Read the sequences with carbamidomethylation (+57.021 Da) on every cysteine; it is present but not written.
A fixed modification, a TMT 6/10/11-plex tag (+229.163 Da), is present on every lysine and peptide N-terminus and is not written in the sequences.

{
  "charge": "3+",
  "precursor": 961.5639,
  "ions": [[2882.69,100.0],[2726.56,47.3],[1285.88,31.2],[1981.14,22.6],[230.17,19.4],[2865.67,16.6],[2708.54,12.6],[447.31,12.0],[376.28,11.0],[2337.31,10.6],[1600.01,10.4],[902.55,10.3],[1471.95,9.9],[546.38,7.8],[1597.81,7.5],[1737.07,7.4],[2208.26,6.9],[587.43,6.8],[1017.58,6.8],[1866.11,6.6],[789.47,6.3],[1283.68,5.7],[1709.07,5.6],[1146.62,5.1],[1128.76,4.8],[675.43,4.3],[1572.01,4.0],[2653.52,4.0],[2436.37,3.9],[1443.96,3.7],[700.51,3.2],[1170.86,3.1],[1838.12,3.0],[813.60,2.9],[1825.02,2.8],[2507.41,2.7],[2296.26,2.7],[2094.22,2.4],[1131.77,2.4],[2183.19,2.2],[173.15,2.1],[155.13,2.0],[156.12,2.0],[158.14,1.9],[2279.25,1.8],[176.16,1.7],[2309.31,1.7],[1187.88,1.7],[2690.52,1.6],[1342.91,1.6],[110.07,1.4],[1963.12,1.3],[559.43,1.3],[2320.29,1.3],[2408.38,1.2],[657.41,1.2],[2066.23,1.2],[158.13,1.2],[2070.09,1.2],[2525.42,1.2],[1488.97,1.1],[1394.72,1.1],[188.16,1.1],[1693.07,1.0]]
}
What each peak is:
110.07  immonium H
230.17  intact tag
376.28  y1
447.31  y2
546.38  y3
559.43  a1
587.43  b1
657.41  y4-H2O
675.43  y4
700.51  b2
789.47  y5
813.60  b3
902.55  y6
1017.58  y7
1146.62  y8
1170.86  b4
1283.68  y9
1285.88  b5
1342.91  b6
1394.72  y10-NH3
1443.96  a7
1471.95  b7
1572.01  a8
1597.81  y12
1600.01  b8
1709.07  a9
1737.07  b9
1838.12  a10
1866.11  b10
1963.12  b11-H2O
1981.14  b11
2066.23  a12
2070.09  y14
2094.22  b12
2183.19  y15
2208.26  b13
2279.25  y16-NH3
2296.26  y16
2309.31  a14
2320.29  b14-NH3
2337.31  b14
2408.38  a15
2436.37  b15
2507.41  b16
2882.69  precursor
Proposed peptide: KIIKDGEQHEDLNEVAK
Confidence: very strong, 99%
Modifications: only the fixed ones; Molecular formula: C116[13C]16H220N28[15N]4O38; Share of listed intensity explained: 77%; Cleavages seen: 16 of 16; Protein: Apoptosis-inducing factor 1, mitochondrial (AIFM1, O95831); Residues: 590-606

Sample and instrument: The material is from Homo sapiens. Sample conditions: strain: iPSC line with NKX2-1 GFP and SFTPC tdTomato reporters; material: iPSC-derived alveolar epithelial type 2 cells; genotype: doxycycline-inducible KRAS G12D in AAVS1; extract: whole proteome; tmt mix: doxycycline vs vehicle. Proteins were proteolysed with trypsin. The instrument was Q Exactive HF-X. Fragment peaks have been charge-reduced to 1+ wherever their charge could be determined.